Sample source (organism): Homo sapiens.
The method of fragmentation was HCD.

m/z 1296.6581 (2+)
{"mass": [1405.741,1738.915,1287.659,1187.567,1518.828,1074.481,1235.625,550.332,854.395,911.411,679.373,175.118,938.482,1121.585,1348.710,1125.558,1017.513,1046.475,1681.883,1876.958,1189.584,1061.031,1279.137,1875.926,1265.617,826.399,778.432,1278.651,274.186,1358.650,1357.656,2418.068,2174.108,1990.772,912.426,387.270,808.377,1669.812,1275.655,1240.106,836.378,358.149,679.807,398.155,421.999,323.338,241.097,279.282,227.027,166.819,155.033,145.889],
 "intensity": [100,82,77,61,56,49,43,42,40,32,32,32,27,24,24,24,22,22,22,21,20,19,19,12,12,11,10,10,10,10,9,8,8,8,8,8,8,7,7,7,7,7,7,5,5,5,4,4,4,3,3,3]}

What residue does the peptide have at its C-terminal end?
The residue is arginine (R).

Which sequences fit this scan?
ITEQSGTHGYLGLNSQQVEYLVR (prob. 0.99)

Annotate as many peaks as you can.
y(1): 175.118
y(2): 274.186
int HGY: 358.149
y(3): 387.270
y(4): 550.332
y(5): 679.373
y(6): 778.432
a(8): 826.399
b(8)-H2O: 836.378
b(8): 854.395
b(9): 911.411
y(16)^2: 938.482
y(18)^2: 1017.513
y(19)^2: 1061.031
b(10): 1074.481
y(9): 1121.585
b(11): 1187.567
y(21)^2: 1189.584
y(10): 1235.625
y(22)^2: 1240.106
precursor-H2O^2: 1287.659
y(11): 1348.710
b(13): 1357.656
b(13) isotope: 1358.650
y(12): 1405.741
y(13): 1518.828
y(14): 1681.883
y(15): 1738.915

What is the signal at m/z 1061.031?
What appears at m/z 1061.031 is y(19)^2, namely the last 19 residues (SGTHGYLGLNSQQVEYLVR), charge 2+.

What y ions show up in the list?
y1, y2, y3, y4, y5, y6, y9, y10, y11, y12, y13, y14, y15, y16, y18, y19, y21 and y22.